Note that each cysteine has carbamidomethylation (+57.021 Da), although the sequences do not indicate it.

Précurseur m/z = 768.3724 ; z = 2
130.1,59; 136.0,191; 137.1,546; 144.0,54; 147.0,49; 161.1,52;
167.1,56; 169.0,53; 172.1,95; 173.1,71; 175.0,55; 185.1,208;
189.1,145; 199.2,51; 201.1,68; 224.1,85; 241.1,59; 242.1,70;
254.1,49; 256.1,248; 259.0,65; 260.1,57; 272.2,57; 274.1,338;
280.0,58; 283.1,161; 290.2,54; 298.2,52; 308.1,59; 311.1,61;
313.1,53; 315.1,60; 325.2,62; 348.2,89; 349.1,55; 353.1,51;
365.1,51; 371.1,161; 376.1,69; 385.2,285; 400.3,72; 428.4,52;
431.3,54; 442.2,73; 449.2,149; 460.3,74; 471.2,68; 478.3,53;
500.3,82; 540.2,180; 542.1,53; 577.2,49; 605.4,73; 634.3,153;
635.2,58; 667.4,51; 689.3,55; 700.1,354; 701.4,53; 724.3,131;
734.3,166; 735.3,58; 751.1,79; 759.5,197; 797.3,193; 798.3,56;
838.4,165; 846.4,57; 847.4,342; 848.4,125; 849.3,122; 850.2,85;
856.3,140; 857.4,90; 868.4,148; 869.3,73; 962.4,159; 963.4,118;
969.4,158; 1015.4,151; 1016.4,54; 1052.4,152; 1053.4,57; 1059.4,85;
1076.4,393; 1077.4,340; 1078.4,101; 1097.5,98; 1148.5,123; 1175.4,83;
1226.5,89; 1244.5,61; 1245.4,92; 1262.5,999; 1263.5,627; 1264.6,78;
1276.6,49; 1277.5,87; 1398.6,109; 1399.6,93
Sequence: HK(+8.01)WNDFAEDSLR(+10.01)
Reliability: confident, 99%
Modified residues: a heavy SILAC label on K2 and a heavy SILAC label on R12 | Monoisotopic mass: 1534.7284 Da | Source protein: Dynamin-like GTPase OPA1, mitochondrial (OPA1, O60313) | Neutral mass: 1534.730 Da
Fragment annotation:
185.1  y1
298.2  y2
385.2  y3
500.3  y4
847.4  y7
962.4  y8
1076.4  y9
1262.5  y10
1398.6  y11
700.1  y11++
274.1  b2
460.3  b3
689.3  b5
167.1  y1-H2O
1059.4  y9-NH3
1244.5  y10-H2O
1245.4  y10-NH3
256.1  b2-H2O
442.2  b3-H2O
759.5  p-H2O++
848.4  y7 isotope
963.4  y8 isotope
1077.4  y9 isotope
1263.5  y10 isotope
1399.6  y11 isotope

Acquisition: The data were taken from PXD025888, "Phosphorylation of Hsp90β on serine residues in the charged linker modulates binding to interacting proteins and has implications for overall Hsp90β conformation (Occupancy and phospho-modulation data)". Sample: Homo sapiens. The mass spectrometer used for acquisition was Orbitrap Fusion. The fragment scans are low resolution (about ±0.5 m/z).